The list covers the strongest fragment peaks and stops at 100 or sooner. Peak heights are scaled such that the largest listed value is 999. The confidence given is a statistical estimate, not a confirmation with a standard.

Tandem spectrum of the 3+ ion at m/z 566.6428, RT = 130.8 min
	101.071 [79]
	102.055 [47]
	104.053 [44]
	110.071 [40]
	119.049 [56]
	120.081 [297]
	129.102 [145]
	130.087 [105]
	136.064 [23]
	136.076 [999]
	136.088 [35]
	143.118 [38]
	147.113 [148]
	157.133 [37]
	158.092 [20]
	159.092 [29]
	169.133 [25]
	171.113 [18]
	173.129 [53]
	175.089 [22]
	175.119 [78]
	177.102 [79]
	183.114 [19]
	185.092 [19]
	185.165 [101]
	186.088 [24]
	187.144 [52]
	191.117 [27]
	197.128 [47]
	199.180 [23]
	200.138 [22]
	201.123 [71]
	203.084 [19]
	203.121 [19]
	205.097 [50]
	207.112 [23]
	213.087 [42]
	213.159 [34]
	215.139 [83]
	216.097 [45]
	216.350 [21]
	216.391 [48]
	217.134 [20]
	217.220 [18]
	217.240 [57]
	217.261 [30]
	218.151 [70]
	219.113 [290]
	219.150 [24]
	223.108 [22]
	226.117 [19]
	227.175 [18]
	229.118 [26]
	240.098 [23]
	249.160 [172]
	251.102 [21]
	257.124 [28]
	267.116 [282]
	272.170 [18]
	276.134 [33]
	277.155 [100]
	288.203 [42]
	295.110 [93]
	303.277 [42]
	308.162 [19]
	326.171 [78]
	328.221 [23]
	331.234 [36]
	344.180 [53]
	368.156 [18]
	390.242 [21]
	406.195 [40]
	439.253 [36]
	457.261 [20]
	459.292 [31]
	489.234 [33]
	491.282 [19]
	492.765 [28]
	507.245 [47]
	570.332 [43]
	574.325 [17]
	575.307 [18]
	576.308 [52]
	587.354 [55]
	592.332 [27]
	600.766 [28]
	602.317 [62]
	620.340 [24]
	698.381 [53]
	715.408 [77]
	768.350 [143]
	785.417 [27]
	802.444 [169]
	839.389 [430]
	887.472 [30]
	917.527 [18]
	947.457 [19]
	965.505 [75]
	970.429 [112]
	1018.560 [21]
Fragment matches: 147.11 [y1]; 218.15 [y2]; 331.23 [y3]; 459.29 [y4]; 587.35 [y5]; 715.41 [y6]; 802.44 [y7]; 965.51 [y8]; 277.16 [b2]; 406.20 [b3]; 507.25 [b4]; 129.10 [y1-H2O]; 130.09 [y1-NH3]; 200.14 [y2-H2O]; 201.12 [y2-NH3]; 570.33 [y5-NH3]; 698.38 [y6-NH3]; 785.42 [y7-NH3]; 489.23 [b4-H2O]; 602.32 [b5-H2O]; 249.16 [a2]; 326.17 [int LET-H2O]; 328.22 [int TLL]; 344.18 [int LET]; 390.24 [int LLY]; 101.07 [immonium Q]; 102.06 [immonium E]; 136.08 [immonium Y]
Candidate peptides:
1. YLETLLYSQQQLAK (almost certain)
Mass error: +1.8 ppm | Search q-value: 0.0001 | Source protein: Sorting nexin-1 (SNX1, Q13596) | Location: 496-509

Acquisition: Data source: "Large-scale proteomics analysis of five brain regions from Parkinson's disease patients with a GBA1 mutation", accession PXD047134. The sample material stems from Homo sapiens. The sample: material: brain tissue; clinical group: idiopathic Parkinson's disease. The digestion used trypsin. The spectra come from Q Exactive HF, and fragmentation was by HCD.